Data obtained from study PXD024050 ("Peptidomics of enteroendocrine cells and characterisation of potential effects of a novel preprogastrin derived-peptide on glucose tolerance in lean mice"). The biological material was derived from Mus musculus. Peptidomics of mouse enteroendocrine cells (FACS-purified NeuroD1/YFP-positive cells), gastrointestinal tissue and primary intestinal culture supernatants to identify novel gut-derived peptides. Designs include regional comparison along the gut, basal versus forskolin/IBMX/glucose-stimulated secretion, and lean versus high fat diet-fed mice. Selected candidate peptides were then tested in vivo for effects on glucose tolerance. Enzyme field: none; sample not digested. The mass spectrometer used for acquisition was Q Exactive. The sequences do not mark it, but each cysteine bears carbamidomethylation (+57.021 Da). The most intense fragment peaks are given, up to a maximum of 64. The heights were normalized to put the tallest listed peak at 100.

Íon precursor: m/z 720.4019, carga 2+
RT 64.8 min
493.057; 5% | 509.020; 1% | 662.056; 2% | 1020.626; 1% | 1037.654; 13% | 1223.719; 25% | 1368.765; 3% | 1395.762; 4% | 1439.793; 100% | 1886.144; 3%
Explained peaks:
- 1037.654: y10
- 1223.719: y12 +GE
- 1020.626: y10-NH3
- 1439.793: p
Interpretation: TDGEPRARLGALLA
Assignment confidence: 60%
Close rivals: n/a